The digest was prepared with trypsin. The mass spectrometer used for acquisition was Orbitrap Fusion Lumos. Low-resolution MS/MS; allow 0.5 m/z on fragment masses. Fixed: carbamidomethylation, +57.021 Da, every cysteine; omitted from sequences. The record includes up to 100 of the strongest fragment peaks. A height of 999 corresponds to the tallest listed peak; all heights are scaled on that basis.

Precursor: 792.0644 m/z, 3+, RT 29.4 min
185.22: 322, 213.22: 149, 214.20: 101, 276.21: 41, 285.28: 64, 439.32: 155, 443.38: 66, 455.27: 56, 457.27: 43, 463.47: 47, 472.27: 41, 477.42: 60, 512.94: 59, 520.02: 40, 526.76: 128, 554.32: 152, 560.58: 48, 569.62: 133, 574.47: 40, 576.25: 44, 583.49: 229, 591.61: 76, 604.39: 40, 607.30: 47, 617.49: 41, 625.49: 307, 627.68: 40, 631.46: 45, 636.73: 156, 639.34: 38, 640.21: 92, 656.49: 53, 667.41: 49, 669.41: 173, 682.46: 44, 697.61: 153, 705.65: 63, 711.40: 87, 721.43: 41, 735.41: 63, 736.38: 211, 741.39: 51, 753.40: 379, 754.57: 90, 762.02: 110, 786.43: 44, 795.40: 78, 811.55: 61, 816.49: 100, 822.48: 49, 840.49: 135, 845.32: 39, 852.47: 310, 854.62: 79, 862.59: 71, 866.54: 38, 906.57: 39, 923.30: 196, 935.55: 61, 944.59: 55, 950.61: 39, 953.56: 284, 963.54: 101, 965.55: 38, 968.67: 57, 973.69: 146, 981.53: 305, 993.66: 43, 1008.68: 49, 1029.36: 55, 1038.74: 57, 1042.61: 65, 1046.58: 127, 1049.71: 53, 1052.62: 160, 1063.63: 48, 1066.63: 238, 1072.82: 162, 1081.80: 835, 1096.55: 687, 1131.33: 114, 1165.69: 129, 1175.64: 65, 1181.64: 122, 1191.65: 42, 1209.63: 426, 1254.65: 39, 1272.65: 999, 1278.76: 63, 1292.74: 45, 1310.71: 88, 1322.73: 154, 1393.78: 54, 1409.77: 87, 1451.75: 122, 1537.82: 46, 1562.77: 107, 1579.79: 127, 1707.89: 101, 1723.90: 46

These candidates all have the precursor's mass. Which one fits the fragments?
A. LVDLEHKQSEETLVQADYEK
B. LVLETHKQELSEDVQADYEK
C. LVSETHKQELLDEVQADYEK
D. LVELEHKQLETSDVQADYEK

Answer: C

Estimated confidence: near certain, 99%
Peak assignments: y2 = 276.21; y3 = 439.32; y4 = 554.32; y5 = 625.49; y6 = 753.40; y7 = 852.47; y8 = 981.53; y9 = 1096.55; y10 = 1209.63; y11 = 1322.73; y12 = 1451.75; y13 = 1579.79; y14 = 1707.89; y14++ = 854.62; y15++ = 923.30; y16++ = 973.69; y18++ = 1081.80; y19++ = 1131.33; b2 = 213.22; b6 = 667.41; b7 = 795.40; b9 = 1052.62; b9++ = 526.76; b10 = 1165.69; b10++ = 583.49; b11 = 1278.76; b11++ = 640.21; b12 = 1393.78; b12++ = 697.61; b13++ = 762.02; b14++ = 811.55; b17++ = 968.67; y5-H2O = 607.30; y6-H2O = 735.41; y6-NH3 = 736.38; y8-H2O = 963.54; y10-H2O = 1191.65; y13-NH3 = 1562.77; y18-H2O++ = 1072.82; b8-NH3 = 906.57; b10-H2O++ = 574.47; b15-H2O++ = 866.54; a2 = 185.22; y6 isotope = 754.57